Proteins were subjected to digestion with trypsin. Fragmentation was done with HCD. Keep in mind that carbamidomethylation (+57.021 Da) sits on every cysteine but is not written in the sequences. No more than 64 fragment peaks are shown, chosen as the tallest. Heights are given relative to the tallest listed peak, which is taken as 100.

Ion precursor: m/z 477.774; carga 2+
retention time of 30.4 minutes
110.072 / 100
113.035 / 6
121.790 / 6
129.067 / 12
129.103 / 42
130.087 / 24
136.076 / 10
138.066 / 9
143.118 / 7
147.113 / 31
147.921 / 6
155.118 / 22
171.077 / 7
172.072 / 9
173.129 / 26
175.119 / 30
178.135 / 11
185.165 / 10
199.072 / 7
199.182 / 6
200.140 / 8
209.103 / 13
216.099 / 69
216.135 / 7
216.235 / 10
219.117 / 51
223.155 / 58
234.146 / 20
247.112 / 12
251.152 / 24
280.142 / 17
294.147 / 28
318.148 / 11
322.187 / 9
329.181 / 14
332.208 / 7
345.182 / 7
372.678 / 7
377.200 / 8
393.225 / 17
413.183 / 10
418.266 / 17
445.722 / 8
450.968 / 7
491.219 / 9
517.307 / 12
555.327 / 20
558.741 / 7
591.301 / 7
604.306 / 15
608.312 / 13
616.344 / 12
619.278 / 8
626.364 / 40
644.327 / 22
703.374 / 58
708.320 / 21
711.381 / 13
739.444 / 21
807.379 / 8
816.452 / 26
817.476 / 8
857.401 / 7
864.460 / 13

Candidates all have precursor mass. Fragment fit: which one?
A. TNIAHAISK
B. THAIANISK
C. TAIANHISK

Answer: A
Totals of matched b and y ions: 9 for A, 3 for B and 3 for C.

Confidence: very high
Annotation:
y1+: 147.11
y2+: 234.15
y4+: 418.27
y5+: 555.33
y6+: 626.36
y7+: 739.44
b2+: 216.10
b3+: 329.18
b6+: 608.31
y1-H2O+: 129.10
y1-NH3+: 130.09
y2-H2O+: 216.14
b2-NH3+: 199.07
internal-AHA: 280.14
internal-IAH: 322.19
internal-IAHA: 393.23
Imm-H: 110.07